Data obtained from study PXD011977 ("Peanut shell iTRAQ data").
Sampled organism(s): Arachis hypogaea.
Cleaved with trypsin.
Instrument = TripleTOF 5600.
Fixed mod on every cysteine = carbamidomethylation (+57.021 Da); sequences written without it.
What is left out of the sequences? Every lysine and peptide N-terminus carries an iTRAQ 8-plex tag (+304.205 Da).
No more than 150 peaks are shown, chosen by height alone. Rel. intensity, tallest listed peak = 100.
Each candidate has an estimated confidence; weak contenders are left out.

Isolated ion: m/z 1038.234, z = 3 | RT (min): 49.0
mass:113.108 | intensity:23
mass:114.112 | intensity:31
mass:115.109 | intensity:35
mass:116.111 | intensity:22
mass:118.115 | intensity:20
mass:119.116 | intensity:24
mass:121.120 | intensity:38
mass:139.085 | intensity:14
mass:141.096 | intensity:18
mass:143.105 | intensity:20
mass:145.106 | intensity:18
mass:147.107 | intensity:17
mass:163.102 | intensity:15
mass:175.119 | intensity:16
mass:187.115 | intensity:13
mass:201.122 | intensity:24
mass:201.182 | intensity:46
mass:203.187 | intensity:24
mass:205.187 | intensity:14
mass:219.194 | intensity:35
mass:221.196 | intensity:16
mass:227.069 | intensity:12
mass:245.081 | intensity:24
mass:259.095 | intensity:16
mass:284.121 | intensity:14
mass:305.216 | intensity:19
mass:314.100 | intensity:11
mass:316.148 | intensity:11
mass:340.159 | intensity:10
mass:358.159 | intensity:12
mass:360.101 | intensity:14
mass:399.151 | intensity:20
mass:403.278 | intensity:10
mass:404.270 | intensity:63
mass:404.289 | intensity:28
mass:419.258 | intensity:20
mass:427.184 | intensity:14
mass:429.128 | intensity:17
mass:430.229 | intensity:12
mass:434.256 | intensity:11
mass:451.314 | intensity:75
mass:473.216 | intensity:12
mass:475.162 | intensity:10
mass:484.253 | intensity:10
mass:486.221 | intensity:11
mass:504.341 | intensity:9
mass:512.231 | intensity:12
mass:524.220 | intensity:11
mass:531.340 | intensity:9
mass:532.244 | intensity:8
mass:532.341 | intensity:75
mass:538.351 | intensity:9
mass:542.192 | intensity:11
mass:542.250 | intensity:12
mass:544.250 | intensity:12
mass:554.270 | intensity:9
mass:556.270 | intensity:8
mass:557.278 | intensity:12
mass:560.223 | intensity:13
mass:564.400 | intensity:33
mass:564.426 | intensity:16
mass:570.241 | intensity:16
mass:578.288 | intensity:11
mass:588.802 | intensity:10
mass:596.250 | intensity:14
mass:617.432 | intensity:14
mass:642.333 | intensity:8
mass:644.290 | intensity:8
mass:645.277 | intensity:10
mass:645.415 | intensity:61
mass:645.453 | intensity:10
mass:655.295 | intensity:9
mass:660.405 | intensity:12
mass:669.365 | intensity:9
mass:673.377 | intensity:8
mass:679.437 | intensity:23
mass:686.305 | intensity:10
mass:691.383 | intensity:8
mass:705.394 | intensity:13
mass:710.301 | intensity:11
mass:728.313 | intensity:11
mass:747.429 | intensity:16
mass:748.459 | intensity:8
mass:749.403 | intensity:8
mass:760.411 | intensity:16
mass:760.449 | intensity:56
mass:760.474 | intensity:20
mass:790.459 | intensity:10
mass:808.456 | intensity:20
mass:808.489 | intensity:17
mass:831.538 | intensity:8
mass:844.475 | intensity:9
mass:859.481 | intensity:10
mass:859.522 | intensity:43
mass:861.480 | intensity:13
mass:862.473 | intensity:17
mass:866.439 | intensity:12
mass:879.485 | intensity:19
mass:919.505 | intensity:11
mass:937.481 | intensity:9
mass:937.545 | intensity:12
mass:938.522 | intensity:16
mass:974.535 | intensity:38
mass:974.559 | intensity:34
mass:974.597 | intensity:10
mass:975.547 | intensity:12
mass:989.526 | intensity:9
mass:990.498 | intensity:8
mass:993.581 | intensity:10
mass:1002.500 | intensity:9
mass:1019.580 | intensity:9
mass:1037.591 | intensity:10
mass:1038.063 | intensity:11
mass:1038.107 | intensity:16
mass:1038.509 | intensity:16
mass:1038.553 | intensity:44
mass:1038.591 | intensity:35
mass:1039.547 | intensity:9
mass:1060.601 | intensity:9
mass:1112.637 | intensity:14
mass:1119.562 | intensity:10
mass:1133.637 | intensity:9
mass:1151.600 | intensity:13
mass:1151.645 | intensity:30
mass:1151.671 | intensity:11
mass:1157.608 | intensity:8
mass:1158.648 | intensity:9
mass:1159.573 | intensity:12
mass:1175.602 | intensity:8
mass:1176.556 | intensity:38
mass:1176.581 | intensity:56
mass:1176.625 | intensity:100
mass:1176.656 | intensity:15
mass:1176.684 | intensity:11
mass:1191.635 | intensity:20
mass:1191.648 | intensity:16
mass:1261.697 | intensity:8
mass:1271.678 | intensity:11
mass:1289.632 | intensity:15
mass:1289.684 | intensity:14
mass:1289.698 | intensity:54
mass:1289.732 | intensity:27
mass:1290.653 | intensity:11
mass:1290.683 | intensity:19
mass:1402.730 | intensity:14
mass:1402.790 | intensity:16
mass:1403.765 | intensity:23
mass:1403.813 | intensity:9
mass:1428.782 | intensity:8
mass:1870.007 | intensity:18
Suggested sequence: VQIDVDSDLIDEDSLLTEEDLK 99%
Source protein: Anamorsin homolog (Ahy_A03g016483, A0A445E3L1) | Protein's organism: Arachis hypogaea | Measured neutral mass: 3111.680 Da
Assigned peaks: 451.31 y1, 564.40 y2, 679.44 y3, 808.46 y4, 1151.65 y7, 404.29 b1, 532.34 b2, 645.42 b3, 760.45 b4, 859.52 b5, 974.54 b6, 1176.63 b8, 1289.68 b9, 1402.79 b10, 790.46 y4-18, 919.51 y5-18, 1133.64 y7-18, 1159.57 b8-17, 1271.68 b9-18, 504.34 a2, 617.43 a3, 1261.70 a9, 316.15 SDL internal, 358.16 IDE internal, 360.10 DED internal, 113.11 reporter, 114.11 reporter, 115.11 reporter, 116.11 reporter, 118.12 reporter, 119.12 reporter, 121.12 reporter, 975.55 b6 isotope